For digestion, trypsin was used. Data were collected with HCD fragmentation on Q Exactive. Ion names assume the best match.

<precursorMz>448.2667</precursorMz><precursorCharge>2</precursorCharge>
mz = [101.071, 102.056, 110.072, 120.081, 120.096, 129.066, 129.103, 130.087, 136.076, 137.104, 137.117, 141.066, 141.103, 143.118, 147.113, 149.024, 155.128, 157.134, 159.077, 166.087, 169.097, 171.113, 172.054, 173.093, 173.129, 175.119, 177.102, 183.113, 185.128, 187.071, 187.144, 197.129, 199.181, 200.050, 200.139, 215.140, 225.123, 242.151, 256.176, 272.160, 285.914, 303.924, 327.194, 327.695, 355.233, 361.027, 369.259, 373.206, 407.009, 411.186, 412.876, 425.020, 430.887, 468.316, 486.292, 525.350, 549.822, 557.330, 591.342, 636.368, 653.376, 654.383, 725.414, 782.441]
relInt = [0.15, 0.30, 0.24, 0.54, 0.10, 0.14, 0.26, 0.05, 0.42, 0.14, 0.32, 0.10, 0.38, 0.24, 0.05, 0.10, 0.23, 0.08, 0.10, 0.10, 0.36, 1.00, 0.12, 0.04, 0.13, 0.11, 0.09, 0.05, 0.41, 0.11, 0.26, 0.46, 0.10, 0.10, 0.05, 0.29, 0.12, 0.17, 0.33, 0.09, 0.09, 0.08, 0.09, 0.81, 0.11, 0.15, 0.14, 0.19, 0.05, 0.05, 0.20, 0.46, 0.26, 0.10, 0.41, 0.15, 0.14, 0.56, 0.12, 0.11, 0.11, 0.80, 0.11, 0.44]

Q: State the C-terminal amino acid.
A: The residue is arginine (R).

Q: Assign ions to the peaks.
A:
185.128,y1
272.160,y2
373.206,y3
486.292,y4
557.330,y5
654.383,y6
327.695,y6 2+
725.414,y7
782.441,y8
171.113,b2
242.151,b3
636.368,y6-H2O
143.118,a2

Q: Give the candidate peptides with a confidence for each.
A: LGAPALTSR(+10), near certain, 99%

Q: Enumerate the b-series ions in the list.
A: b2 and b3.

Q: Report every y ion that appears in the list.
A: y1, y2, y3, y4, y5, y6, y7 and y8.

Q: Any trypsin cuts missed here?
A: No site was missed.

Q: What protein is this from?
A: Serine hydroxymethyltransferase, mitochondrial (SHMT2, P34897, Homo sapiens), residues 426 to 434.